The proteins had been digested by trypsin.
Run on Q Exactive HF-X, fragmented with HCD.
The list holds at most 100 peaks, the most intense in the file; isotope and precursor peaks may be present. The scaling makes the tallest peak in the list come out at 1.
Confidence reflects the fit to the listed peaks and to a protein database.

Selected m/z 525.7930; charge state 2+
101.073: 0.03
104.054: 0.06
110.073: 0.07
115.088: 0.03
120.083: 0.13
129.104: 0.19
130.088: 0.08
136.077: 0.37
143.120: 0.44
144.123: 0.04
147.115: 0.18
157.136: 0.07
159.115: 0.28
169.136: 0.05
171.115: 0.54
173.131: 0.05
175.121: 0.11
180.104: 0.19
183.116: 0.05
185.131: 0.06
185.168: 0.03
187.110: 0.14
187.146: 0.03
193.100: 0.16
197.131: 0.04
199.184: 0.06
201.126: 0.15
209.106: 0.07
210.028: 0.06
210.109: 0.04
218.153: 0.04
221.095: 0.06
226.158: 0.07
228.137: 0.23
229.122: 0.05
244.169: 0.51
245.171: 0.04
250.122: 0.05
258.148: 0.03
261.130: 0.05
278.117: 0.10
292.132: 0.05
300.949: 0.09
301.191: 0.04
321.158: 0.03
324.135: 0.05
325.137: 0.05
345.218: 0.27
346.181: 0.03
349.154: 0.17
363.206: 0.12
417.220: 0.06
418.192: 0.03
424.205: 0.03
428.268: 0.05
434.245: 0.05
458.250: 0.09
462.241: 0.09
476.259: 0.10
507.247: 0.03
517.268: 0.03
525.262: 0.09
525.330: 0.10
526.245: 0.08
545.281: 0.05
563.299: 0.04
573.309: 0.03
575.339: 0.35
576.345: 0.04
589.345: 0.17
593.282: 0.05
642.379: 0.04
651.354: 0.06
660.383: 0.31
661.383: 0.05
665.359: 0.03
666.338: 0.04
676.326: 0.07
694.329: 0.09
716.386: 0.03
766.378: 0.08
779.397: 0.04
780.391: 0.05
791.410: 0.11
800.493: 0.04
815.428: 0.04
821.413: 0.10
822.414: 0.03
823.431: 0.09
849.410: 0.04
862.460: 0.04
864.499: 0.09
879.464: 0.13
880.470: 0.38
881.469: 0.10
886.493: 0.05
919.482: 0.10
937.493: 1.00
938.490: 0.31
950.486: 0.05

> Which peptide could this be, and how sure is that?
- IGGYALMTPK	99%

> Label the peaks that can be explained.
104.054 is imm. M, 129.104 is y1-H2O+, 130.088 is y1-NH3+, 136.077 is imm. Y, 143.120 is a2+, 144.123 is a2+ 13C, 147.115 is y1+, 157.136 is int. AL-CO, 171.115 is b2+, 185.131 is int. AL, 193.100 is int. GY-CO, 221.095 is int. GY, 226.158 is y2-H2O+, 228.137 is b3+, 244.169 is y2+, 245.171 is y2+ 13C, 278.117 is int. GGY, 292.132 is int. GYA, 345.218 is y3+, 346.181 is int. LMT, 349.154 is int. GGYA, 417.220 is int. ALMT, 434.245 is a5+, 458.250 is y4-H2O+, 462.241 is b5+, 476.259 is y4+, 589.345 is y5+, 642.379 is y6-H2O+, 660.383 is y6+, 661.383 is y6+ 13C, 862.460 is y8-H2O+, 880.470 is y8+, 881.469 is y8+ 13C, 919.482 is y9-H2O+, 937.493 is y9+, 938.490 is y9+ 13C

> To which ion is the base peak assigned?
m/z 937.493 is y9+: the last 9 residues (GGYALMTPK), charge 1+.

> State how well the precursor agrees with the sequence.
Against the calculated m/z of 525.7863, the error is +12.8 ppm.